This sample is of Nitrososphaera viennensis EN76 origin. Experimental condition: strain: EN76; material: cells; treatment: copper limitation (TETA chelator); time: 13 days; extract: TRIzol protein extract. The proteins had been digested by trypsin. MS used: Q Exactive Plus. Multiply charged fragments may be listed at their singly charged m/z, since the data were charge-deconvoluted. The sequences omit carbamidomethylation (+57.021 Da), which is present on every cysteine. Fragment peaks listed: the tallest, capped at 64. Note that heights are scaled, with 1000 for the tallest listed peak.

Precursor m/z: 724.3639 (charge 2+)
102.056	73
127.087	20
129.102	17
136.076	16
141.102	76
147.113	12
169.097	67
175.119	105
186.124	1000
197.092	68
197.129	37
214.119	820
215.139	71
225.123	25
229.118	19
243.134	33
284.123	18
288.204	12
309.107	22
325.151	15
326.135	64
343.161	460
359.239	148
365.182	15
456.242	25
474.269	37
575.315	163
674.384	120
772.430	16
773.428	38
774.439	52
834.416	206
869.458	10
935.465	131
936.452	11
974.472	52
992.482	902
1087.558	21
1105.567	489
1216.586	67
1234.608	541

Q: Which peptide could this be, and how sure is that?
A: {"NVELGTCVTDAIR": "confident"}

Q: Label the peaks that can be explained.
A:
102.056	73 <immonium E>
127.087	20 <?>
129.102	17 <?>
136.076	16 <?>
141.102	76 <?>
147.113	12 <?>
169.097	67 <?>
175.119	105 <y1+>
186.124	1000 <a2+>
197.092	68 <b2-NH3+>
197.129	37 <?>
214.119	820 <b2+>
215.139	71 <int(EL-CO)>
225.123	25 <int(EL-H2O)>
229.118	19 <int(VE)>
243.134	33 <int(EL)>
284.123	18 <?>
288.204	12 <y2+>
309.107	22 <?>
325.151	15 <b3-H2O+>
326.135	64 <b3-NH3+>
343.161	460 <b3+>
359.239	148 <y3+>
365.182	15 <?>
456.242	25 <b4+>
474.269	37 <y4+>
575.315	163 <y5+>
674.384	120 <y6+>
772.430	16 <?>
773.428	38 <?>
774.439	52 <?>
834.416	206 <y7+>
869.458	10 <?>
935.465	131 <y8+>
936.452	11 <?>
974.472	52 <b9+>
992.482	902 <y9+>
1087.558	21 <y10-H2O+>
1105.567	489 <y10+>
1216.586	67 <y11-H2O+>
1234.608	541 <y11+>

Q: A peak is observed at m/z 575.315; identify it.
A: The peak at m/z 575.315 belongs to y5+, i.e. the last 5 residues (TDAIR), charge 1+.

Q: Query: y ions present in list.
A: y1, y2, y3, y4, y5, y6, y7, y8, y9, y10 and y11.

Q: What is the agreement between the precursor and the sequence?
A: Calc. m/z 724.3641, error -0.3 ppm.

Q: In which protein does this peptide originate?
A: Luciferase-like monooxygenase family protein (NVIE_015060, A0A060HKE5), residues 70 to 82.